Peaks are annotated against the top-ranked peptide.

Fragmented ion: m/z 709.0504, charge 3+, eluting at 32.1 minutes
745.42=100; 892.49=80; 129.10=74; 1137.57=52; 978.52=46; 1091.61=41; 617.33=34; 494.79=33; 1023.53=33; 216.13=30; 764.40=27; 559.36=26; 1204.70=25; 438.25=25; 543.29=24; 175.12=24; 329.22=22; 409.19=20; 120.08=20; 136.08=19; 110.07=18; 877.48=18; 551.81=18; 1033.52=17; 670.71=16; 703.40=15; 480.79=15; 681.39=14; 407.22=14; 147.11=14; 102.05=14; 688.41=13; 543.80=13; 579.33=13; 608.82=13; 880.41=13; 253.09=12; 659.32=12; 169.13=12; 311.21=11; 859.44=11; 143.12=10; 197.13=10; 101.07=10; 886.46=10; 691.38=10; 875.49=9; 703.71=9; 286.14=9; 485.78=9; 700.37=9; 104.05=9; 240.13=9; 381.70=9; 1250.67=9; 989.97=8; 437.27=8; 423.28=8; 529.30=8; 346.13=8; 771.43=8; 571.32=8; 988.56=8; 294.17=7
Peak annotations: 175.12: y1 +R; 559.36: y5; 688.41: y6 +E; 745.42: y7 +G; 892.49: y8 +F; 1023.53: y9 +M; 1137.57: y10 +N; 1250.67: y11 +L; 670.71: y17³⁺; 253.09: b2 +DH; 409.19: b3 +R; 381.70: b6²⁺ +PKQ; 875.49: b7 +L; 438.25: b7²⁺; 988.56: b8 +L; 494.79: b8²⁺; 551.81: b9²⁺ +N; 617.33: b10²⁺ +M; 485.78: b8-H2O²⁺; 543.29: b9-NH3²⁺; 608.82: b10-NH3²⁺; 101.07: immonium Q; 102.05: immonium E; 104.05: immonium M; 110.07: immonium H; 120.08: immonium F
Leading candidate: DHRPKQLLNMFGEGTLLR
Match probability: 99%
PTMs: none; Elemental formula: C93H153N29O26S; Theoretical neutral mass: 2124.1262 Da; Backbone bonds with an ion: 12 of 17; Organism: Akkermansia muciniphila; Observed mass: 2124.129 Da

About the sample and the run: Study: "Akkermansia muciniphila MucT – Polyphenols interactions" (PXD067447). Species of origin: Akkermansia muciniphila ATCC BAA-835. Sample conditions: strain: MucT (ATCC BAA-835); material: cells; medium: basal medium; treatment: vehicle control; time: 21 h. Digestion protease: trypsin. Fragmentation by HCD; spectra measured on Orbitrap Exploris 480.